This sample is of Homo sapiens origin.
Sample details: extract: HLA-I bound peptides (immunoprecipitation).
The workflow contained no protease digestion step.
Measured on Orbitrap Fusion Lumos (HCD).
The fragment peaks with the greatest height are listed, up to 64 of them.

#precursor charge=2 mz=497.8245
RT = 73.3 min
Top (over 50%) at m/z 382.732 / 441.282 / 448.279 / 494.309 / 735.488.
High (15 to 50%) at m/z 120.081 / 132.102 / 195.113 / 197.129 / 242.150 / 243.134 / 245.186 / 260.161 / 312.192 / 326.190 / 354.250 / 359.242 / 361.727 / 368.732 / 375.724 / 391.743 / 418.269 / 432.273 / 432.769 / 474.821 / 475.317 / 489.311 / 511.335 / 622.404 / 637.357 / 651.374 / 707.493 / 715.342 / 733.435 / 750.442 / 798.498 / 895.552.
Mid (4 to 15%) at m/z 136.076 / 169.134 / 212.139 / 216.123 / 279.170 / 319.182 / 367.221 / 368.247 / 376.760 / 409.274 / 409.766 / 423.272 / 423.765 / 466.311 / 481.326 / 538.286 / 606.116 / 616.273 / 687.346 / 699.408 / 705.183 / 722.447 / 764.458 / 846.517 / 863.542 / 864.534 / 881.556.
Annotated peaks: 132.102 (y1) | 197.129 (a2) | 242.150 (y2-H2O) | 243.134 (y2-NH3) | 260.161 (y2) | 359.242 (b6-H2O++) | 368.247 (b6++) | 423.272 (b7-H2O++) | 423.765 (b7-NH3++) | 432.273 (b7++) | 466.311 (a4) | 489.311 (prec-NH3++) | 494.309 (b4) | 622.404 (b5) | 707.493 (a6) | 735.488 (b6) | 846.517 (b7-NH3) | 863.542 (b7)
Matches:
1. (-17.03)-QLLRKIQL (confidence 85%)
PTMs: cyclisation to pyroglutamate on the N-terminus
Chemical formula: C46H83N13O11
Calculated monoisotopic mass: 993.6335 Da
Intensity explained: 32%
Bond coverage: 4 of 7
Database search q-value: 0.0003
Protein match: 26S proteasome non-ATPase regulatory subunit 13 (PSMD13, Q9UNM6)
Species: Homo sapiens
Precursor neutral mass: 993.634 Da
Order not shown by the fragments: Q1-R4
Looks chimeric with: VPFRHLLL (2+, m/z 497.81): 245.186 (y2) | 637.357 (b5) | 750.442 (b6) | 798.498 (y6) | 895.552 (y7)